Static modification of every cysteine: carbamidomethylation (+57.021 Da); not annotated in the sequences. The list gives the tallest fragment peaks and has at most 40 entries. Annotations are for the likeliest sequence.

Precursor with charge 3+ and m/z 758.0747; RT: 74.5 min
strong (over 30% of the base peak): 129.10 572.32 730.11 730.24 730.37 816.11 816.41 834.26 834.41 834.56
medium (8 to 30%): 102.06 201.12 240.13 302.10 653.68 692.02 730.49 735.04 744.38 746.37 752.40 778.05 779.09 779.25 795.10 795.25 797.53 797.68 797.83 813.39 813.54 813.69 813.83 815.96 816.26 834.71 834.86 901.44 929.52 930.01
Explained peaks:
929.52,y18++
302.10,b3
129.10,y1-H2O
201.12,y2-NH3
752.40,prec-NH3+++
102.06,imm(E)
Leading candidate: DGEIVDKVVGASKDDLQATIAK
Match probability: 0.60
Neutral mass: 2271.202 Da

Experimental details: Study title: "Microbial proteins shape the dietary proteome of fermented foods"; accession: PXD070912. The sample: material: tempeh; extract: SDS lysate, S-Trap tryptic peptides. Proteins were cut into peptides with trypsin. Spectra were acquired by HCD fragmentation; the instrument was Orbitrap Exploris 480.